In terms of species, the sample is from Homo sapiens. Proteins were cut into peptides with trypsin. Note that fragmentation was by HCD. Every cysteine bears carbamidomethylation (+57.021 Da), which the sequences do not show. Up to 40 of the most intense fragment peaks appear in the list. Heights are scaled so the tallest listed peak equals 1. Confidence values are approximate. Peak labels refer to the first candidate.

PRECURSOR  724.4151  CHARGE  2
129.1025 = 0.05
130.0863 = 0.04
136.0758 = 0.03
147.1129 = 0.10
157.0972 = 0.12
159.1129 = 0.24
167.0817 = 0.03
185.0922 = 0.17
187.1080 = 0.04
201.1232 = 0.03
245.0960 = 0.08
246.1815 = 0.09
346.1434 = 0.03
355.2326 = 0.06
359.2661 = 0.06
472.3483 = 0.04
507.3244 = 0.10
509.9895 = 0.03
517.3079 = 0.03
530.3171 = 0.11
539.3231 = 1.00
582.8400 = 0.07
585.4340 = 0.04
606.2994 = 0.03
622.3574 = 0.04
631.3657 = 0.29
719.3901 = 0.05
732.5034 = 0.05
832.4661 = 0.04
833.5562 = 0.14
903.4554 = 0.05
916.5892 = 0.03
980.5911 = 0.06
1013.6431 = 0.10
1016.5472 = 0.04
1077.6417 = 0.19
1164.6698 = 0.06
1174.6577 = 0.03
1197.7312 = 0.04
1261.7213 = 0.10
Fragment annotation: 129.1025 [y1-H2O] | 130.0863 [y1-NH3] | 147.1129 [y1] | 157.0972 [int. PS-CO] | 159.1129 [a2] | 167.0817 [int. PS-H2O] | 185.0922 [int. PS] | 187.1080 [b2] | 245.0960 [int. PM[Oxidation]] | 246.1815 [y2] | 346.1434 [int. PM[Oxidation]T] | 359.2661 [y3] | 472.3483 [y4] | 507.3244 [y9-CH4SO++] | 530.3171 [y9-H2O++] | 539.3231 [y9++] | 582.8400 [y10++] | 585.4340 [y5] | 606.2994 [int. PM[Oxidation]TFL] | 622.3574 [y11-H2O++] | 631.3657 [y11++] | 732.5034 [y6] | 833.5562 [y7] | 916.5892 [y8-CH4SO] | 980.5911 [y8] | 1013.6431 [y9-CH4SO] | 1077.6417 [y9] | 1164.6698 [y10] | 1197.7312 [y11-CH4SO] | 1261.7213 [y11]
Sequence: SVPSPM[Oxidation]TFLLLVK
ID confidence: confident, 99%
Formula: C68H114N14O18S
Calculated monoisotopic mass: 1446.8156 Da
Bond coverage: 11 of 12
Source protein: Cadherin-related family member 5 (CDHR5, Q9HBB8)
Protein positions: 314-326